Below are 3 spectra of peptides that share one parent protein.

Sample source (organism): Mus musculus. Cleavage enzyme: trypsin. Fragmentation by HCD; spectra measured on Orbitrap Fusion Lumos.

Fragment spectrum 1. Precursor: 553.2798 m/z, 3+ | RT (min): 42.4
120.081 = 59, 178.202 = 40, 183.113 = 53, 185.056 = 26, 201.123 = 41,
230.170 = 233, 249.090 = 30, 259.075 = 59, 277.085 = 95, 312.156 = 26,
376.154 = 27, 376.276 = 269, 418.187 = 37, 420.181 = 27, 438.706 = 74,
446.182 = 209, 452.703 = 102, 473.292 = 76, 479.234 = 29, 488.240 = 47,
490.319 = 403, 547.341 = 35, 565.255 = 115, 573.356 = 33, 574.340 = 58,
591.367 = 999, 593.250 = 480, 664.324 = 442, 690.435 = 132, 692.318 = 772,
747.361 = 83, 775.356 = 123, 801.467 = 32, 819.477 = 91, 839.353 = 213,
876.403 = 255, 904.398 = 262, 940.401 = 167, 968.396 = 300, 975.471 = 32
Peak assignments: [(376.276, "y1 +K[TMT6plex]"), (490.319, "y2 +N"), (591.367, "y3 +T"), (690.435, "y4 +V"), (819.477, "y5 +E"), (446.182, "b3 +RC[Carbamidomethyl]E"), (593.250, "b4 +F"), (692.318, "b5 +V"), (839.353, "b6 +M[Oxidation]"), (420.181, "b6++"), (968.396, "b7 +E"), (473.292, "y2-NH3"), (573.356, "y3-H2O"), (574.340, "y3-NH3"), (801.467, "y5-H2O"), (775.356, "b6-CH4SO"), (904.398, "b7-CH4SO"), (418.187, "a3"), (565.255, "a4"), (664.324, "a5"), (940.401, "a7"), (183.113, "VT-H2O internal"), (201.123, "VT internal"), (249.090, "M[Oxidation]E-CO internal"), (259.075, "M[Oxidation]E-H2O internal"), (277.085, "M[Oxidation]E internal"), (376.154, "VM[Oxidation]E internal"), (120.081, "imm(F)"), (230.170, "whole tag")]
Candidates:
- RC[Carbamidomethyl]EFVM[Oxidation]EVTNK[TMT6plex] 99%

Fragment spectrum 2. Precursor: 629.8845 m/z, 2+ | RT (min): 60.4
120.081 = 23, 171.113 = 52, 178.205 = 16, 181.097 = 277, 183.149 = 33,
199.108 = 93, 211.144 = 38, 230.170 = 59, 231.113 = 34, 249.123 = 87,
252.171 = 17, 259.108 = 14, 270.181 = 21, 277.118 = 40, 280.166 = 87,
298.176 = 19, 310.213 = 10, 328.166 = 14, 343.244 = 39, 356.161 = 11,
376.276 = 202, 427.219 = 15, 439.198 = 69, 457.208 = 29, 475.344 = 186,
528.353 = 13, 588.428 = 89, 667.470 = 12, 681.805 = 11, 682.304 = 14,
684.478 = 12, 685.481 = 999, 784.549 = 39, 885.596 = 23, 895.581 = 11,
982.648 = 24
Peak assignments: [(376.276, "y1 +K[TMT6plex]"), (475.344, "y2 +V"), (588.428, "y3 +L"), (685.481, "y4 +P"), (343.244, "y4++"), (784.549, "y5 +V"), (885.596, "y6 +T"), (982.648, "y7 +P"), (277.118, "b2 +EF"), (667.470, "y4-H2O"), (259.108, "b2-H2O"), (356.161, "b3-H2O"), (457.208, "b4-H2O"), (249.123, "a2"), (171.113, "PT-CO internal"), (181.097, "PT-H2O internal"), (183.149, "PL-CO internal"), (199.108, "PT internal"), (211.144, "PL internal"), (280.166, "PTV-H2O internal"), (298.176, "PTV internal"), (310.213, "VPL internal"), (120.081, "imm(F)"), (230.170, "whole tag")]
Candidates:
- EFPTVPLVK[TMT6plex] 99%

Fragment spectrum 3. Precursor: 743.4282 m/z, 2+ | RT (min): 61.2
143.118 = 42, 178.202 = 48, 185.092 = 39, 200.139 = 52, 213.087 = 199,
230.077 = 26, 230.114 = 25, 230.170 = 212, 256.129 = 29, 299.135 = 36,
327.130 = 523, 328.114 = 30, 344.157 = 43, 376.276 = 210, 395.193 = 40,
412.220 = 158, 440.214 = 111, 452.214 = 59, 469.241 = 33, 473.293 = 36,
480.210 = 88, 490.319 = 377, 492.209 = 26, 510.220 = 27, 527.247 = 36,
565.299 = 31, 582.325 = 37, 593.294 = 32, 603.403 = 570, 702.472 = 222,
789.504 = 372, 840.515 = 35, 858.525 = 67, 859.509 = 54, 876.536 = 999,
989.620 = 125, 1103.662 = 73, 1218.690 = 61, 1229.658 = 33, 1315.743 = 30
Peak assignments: [(376.276, "y1 +K[TMT6plex]"), (490.319, "y2 +N"), (603.403, "y3 +L"), (702.472, "y4 +V"), (789.504, "y5 +S"), (876.536, "y6 +S"), (989.620, "y7 +I"), (1103.662, "y8 +N"), (1218.690, "y9 +D"), (1315.743, "y10 +P"), (473.293, "y2-NH3"), (858.525, "y6-H2O"), (859.509, "y6-NH3"), (480.210, "b5-NH3"), (593.294, "b6-NH3"), (143.118, "a2"), (185.092, "PD-CO internal"), (213.087, "PD internal"), (230.077, "DN internal"), (327.130, "PDN internal"), (440.214, "LPDN internal"), (527.247, "PDNIS internal"), (230.170, "whole tag")]
Candidates:
- GLPDNISSVLNK[TMT6plex] 99%

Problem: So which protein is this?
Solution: UTP--glucose-1-phosphate uridylyltransferase (Ugp2, Q91ZJ5).

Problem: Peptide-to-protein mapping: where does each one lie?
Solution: GLPDNISSVLNK (96-107), RCEFVMEVTNK (275-285), EFPTVPLVK (423-431).

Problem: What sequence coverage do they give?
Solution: Covered: 32 of 508 residues = 6%.